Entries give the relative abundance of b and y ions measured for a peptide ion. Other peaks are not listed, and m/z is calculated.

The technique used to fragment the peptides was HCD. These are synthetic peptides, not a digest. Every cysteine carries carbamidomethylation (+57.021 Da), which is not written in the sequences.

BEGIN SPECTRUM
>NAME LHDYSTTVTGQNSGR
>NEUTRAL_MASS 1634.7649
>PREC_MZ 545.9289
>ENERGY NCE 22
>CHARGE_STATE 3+
232.14 ... 30 (y2); 251.15 ... 40 (b2); 281.14 ... 50 (y5^2);
309.65 ... 80 (y6^2); 319.17 ... 80 (y3); 360.18 ... 480 (y7^2);
366.18 ... 20 (b3); 409.71 ... 120 (y8^2); 433.22 ... 210 (y4);
459.22 ... 90 (b8^2); 460.23 ... 30 (y9^2); 509.75 ... 320 (b9^2);
529.24 ... 70 (b4); 538.26 ... 10 (b10^2); 561.27 ... 200 (y5);
616.27 ... 20 (b5); 618.30 ... 720 (y6); 702.82 ... 10 (b13^2);
717.32 ... 50 (b6); 719.34 ... 1000 (y7); 818.37 ... 400 (b7);
917.44 ... 260 (b8); 919.46 ... 20 (y9); 1018.48 ... 50 (b9)
END SPECTRUM

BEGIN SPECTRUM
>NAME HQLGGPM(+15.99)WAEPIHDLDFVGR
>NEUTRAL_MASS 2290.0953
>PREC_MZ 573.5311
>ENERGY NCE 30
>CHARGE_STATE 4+
175.12 ... 10 (y1); 232.14 ... 40 (y2); 247.13 ... 10 (b5^2);
266.12 ... 110 (b2); 295.66 ... 230 (b6^2); 331.21 ... 30 (y3);
369.17 ... 80 (b7^2); 379.21 ... 40 (b3); 436.23 ... 50 (b4);
462.21 ... 40 (b8^2); 478.28 ... 160 (y4); 479.74 ... 390 (y8^2);
493.25 ... 1000 (b5); 536.28 ... 40 (y9^2); 584.81 ... 570 (y10^2);
590.30 ... 10 (b6); 593.30 ... 130 (y5); 600.29 ... 50 (y15^3);
649.33 ... 120 (y11^2); 684.85 ... 320 (y12^2); 706.39 ... 150 (y6);
737.34 ... 390 (b7); 777.89 ... 400 (y13^2); 821.42 ... 260 (y7);
851.41 ... 50 (y14^2); 923.42 ... 40 (b8); 958.47 ... 200 (y8);
1071.56 ... 30 (y9); 1168.61 ... 130 (y10)
END SPECTRUM

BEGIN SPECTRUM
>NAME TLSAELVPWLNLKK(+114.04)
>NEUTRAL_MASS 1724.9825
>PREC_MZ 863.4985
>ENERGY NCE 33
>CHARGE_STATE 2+
215.14 ... 110 (b2); 261.16 ... 90 (y1); 302.17 ... 50 (b3);
373.21 ... 40 (b4); 389.25 ... 140 (y2); 502.25 ... 120 (b5);
502.33 ... 90 (y3); 506.80 ... 30 (y7^2); 615.33 ... 100 (b6);
616.38 ... 130 (y4); 714.40 ... 20 (b7); 729.46 ... 90 (y5);
915.54 ... 50 (y6); 1012.59 ... 1000 (y7); 1111.66 ... 150 (y8);
1224.75 ... 40 (y9); 1353.79 ... 30 (y10); 1424.83 ... 20 (y11);
1511.86 ... 40 (y12)
END SPECTRUM

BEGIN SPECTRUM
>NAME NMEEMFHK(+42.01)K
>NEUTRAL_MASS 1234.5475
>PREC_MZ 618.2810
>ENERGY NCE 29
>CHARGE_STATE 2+
147.11 ... 130 (y1); 246.09 ... 490 (b2); 317.22 ... 270 (y2);
366.70 ... 30 (y5^2); 375.13 ... 250 (b3); 431.22 ... 20 (y6^2);
454.28 ... 330 (y3); 495.74 ... 170 (y7^2); 504.18 ... 130 (b4);
545.23 ... 20 (b8^2); 561.26 ... 390 (y8^2); 601.35 ... 270 (y4);
635.22 ... 30 (b5); 732.39 ... 360 (y5); 782.28 ... 10 (b6);
861.43 ... 580 (y6); 919.34 ... 50 (b7); 990.47 ... 1000 (y7);
1089.45 ... 60 (b8); 1121.51 ... 40 (y8)
END SPECTRUM

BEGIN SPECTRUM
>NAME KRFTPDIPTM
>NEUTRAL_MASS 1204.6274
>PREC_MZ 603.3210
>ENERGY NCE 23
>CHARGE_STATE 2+
150.06 ... 20 (y1); 251.11 ... 30 (y2); 348.16 ... 860 (y3);
429.75 ... 60 (b7^2); 461.24 ... 100 (y4); 478.27 ... 170 (b8^2);
528.80 ... 270 (b9^2); 533.32 ... 50 (b4); 673.32 ... 40 (y6);
745.40 ... 210 (b6); 858.48 ... 1000 (b7); 1056.58 ... 30 (b9)
END SPECTRUM